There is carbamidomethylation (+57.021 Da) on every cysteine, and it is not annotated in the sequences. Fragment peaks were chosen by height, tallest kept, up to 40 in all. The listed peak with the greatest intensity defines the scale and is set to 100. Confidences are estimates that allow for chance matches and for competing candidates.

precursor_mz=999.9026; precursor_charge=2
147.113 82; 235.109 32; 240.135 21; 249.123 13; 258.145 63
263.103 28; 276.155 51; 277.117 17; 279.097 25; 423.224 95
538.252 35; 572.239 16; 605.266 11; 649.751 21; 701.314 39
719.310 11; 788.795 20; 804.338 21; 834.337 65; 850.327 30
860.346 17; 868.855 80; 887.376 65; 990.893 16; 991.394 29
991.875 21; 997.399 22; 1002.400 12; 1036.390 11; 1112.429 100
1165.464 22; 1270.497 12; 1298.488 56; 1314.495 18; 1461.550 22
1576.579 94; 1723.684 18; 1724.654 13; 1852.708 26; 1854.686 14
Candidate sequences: {"FDEGRNDYDGEYDFEK": "firm, 99%"}
Molecular formula: C87H115N21O34; Theoretical neutral mass: 1997.7915 Da; Error: -0.4 ppm; From protein: Protein disulfide-isomerase (NEMVEDRAFT_v1g118540, A7SHH5); Protein's organism: Nematostella vectensis; Observed mass: 1997.791 Da; Order not fixed by the main ion series: F1-D2, G4-R5, G10-E11
Assigned peaks:
147.113,y1
235.109,a2
249.123,internal-FE-CO
258.145,y2-H2O
263.103,b2
276.155,y2
277.117,internal-FE
279.097,internal-DY
423.224,y3
538.252,y4
605.266,b5
649.751,b11^2
701.314,y5
719.310,b6
788.795,b13^2
804.338,y13^2
834.337,b7
860.346,y14-NH3^2
868.855,y14^2
887.376,y7
990.893,precursor-H2O^2
991.394,precursor-NH3^2
997.399,b8
1002.400,y8
1112.429,b9
1165.464,y9
1270.497,a11
1298.488,b11
1461.550,b12
1576.579,b13
1852.708,b15

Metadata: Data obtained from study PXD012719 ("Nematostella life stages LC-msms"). Source organism: Nematostella vectensis. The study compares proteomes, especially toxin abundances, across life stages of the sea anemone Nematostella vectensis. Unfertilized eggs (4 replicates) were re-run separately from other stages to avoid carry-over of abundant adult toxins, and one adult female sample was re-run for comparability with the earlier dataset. Proteolysis: trypsin. How were the spectra acquired? On Q Exactive, using HCD.